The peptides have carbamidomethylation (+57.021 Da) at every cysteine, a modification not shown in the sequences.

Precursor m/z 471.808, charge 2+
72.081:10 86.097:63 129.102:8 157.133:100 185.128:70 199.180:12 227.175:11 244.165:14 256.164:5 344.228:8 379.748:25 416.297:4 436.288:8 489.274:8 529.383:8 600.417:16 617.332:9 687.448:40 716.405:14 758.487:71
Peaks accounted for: 86.097 = imm. L/I | 129.102 = y_1-H2O | 157.133 = a_2 | 185.128 = b_2 | 199.180 = int LL-CO | 227.175 = int LL | 256.164 = b_3 | 344.228 = y_6++ | 379.748 = y_7++ | 416.297 = y_3 | 436.288 = y_8++ | 529.383 = y_4 | 600.417 = y_5 | 687.448 = y_6 | 758.487 = y_7
Top candidate: ALASALLRK (high)
Monoisotopic mass: 941.6022 Da
Observed mass: 941.601 Da
Order not fixed by the main ion series: L7-K9

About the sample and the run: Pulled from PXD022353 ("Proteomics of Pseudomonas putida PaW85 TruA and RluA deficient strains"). Derived from Pseudomonas putida KT2440. Sample details: strain: PaW85 (KT2440 isogenic); material: whole cells; genotype: wild type; medium: M9 glucose + casamino acids; time: mid-log phase. Cleaved with trypsin. Measurements were performed with LTQ Orbitrap XL as the instrument.